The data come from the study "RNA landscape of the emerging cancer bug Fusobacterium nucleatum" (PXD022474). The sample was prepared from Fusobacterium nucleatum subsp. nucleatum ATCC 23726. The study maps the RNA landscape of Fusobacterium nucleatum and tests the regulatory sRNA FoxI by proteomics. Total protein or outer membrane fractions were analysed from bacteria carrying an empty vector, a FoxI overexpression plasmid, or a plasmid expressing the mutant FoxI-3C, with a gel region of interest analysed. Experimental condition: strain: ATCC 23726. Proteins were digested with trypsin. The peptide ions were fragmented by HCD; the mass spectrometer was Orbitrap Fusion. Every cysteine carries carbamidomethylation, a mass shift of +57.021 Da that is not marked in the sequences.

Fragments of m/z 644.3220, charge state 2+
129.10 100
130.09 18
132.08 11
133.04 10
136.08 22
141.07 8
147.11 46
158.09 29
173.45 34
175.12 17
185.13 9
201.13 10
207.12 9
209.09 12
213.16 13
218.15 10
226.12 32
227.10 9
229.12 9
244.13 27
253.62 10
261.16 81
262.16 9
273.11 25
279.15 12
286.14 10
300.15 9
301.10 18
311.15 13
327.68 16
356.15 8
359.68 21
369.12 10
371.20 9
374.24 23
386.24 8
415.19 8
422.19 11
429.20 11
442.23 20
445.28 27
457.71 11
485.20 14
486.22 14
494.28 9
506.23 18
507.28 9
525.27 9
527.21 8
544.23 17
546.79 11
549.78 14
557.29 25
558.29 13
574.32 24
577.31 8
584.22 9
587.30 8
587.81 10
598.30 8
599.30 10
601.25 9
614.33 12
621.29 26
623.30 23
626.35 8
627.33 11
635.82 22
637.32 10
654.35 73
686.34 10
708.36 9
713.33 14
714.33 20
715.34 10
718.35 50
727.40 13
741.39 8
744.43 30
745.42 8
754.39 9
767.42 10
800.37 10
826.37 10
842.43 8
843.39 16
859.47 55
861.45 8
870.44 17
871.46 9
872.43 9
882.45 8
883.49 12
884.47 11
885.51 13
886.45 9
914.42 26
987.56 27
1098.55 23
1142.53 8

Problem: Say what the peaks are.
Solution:
- y1, 147.11
- y2, 261.16
- y3, 374.24
- y4, 445.28
- y5, 574.32
- y7, 744.43
- y8, 859.47
- y9, 987.56
- y9 2+, 494.28
- b1, 141.07
- b2, 301.10
- b3, 429.20
- b4, 544.23
- b5, 601.25
- b6, 714.33
- b7, 843.39
- b7 2+, 422.19
- b8, 914.42
- b8 2+, 457.71
- y1-H2O, 129.10
- y1-NH3, 130.09
- y2-NH3, 244.13
- y5-NH3, 557.29
- y5-NH3 2+, 279.15
- y7-NH3, 727.40
- y8-NH3, 842.43
- b4-NH3, 527.21
- b5-NH3, 584.22
- a2, 273.11
- parent-NH3 2+, 635.82
- int DGL, 286.14
- int GLEA, 371.20
- int DGLE, 415.19
- C(cam) immonium, 133.04

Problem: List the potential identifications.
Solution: (+26.02)-NCKDGLEALNK
Match probability: 90%
Not ruled out: none in contention

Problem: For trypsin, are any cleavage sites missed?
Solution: Missed cleavages: 1; C-terminal to K3.

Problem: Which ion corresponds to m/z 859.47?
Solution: m/z 859.47 is identified as y8, representing the last 8 residues (DGLEALNK), charge 1+.

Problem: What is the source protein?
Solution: Alcohol dehydrogenase, iron-dependent (HMPREF0397_0443, D5RB58), residues 74 to 84.

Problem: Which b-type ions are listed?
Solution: b1, b2, b3, b4, b5, b6, b7 and b8.